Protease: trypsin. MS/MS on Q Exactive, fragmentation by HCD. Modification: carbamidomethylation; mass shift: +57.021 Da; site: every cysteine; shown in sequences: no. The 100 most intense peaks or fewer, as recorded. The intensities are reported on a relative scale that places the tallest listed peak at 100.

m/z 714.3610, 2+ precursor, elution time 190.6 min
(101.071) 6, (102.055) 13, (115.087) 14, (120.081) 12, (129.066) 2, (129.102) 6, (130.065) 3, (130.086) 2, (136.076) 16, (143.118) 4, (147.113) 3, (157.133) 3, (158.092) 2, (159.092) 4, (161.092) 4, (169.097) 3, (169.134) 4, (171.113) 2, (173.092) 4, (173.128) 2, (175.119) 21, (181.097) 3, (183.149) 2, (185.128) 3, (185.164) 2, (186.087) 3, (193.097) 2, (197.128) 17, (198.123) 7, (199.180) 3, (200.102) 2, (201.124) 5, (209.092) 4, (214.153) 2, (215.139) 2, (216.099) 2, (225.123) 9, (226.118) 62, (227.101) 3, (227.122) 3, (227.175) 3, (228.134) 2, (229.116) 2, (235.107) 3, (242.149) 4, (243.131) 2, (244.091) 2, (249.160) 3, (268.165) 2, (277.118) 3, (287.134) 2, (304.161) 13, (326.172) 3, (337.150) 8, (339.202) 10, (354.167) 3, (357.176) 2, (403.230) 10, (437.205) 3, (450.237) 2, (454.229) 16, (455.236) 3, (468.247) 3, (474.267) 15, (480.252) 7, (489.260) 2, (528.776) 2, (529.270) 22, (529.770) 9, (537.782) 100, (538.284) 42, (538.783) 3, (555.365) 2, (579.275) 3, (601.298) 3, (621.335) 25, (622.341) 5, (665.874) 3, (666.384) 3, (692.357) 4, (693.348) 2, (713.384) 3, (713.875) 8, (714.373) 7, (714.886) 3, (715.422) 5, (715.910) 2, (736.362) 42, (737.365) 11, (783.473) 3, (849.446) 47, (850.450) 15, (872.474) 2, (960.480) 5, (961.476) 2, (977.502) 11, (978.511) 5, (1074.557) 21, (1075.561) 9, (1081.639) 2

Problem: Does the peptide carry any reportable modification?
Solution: Yes, as follows: cyclisation to pyroglutamate on the N-terminus.

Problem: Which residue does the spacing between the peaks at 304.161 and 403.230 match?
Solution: The peaks are 99.069 apart, matching valine (V) with residue mass 99.068.

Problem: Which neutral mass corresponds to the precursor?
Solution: 1426.707 Da = 2 × (m/z − 1.00728).

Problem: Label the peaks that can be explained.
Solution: 175.12 [y1 +R], 304.16 [y2 +E], 403.23 [y3 +V], 474.27 [y4 +A], 621.34 [y5 +F], 736.36 [y6 +D], 849.45 [y7 +L], 977.50 [y8 +Q], 489.26 [y8 2+], 1074.56 [y9 +P], 537.78 [y9 2+], 225.12 [b2 +(-17.03)-QL], 354.17 [b3 +E], 579.28 [b5 +PQ], 692.36 [b6 +L], 158.09 [y1-NH3], 287.13 [y2-NH3], 960.48 [y8-NH3], 480.25 [y8-H2O 2+], 528.78 [y9-H2O 2+], 529.27 [y9-NH3 2+], 197.13 [a2], 326.17 [a3], 143.12 [AV-CO internal], 171.11 [AV internal], 198.12 [PQ-CO internal], 201.12 [LD-CO internal], 209.09 [EP-H2O internal], 214.15 [QL-CO internal], 226.12 [PQ internal], 227.10 [EP internal], 229.12 [LD internal], 242.15 [QL internal], 339.20 [PQL internal], 357.18 [QLD internal], 454.23 [PQLD internal], 468.25 [LEPQ internal], 601.30 [PQLDF internal], 101.07 [imm(Q)], 102.06 [imm(E)], 120.08 [imm(F)], 227.12 [PQ internal isotope], 455.24 [PQLD internal isotope], 529.77 [y9-NH3 2+ isotope], 538.28 [y9 2+ isotope], 538.78 [y9 2+ 2nd isotope], 622.34 [y5 isotope], 737.37 [y6 isotope], 850.45 [y7 isotope], 961.48 [y8-NH3 isotope], 978.51 [y8 isotope], 1075.56 [y9 isotope]

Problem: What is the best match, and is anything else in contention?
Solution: (-17.03)-QLEPQLDFAVER, firm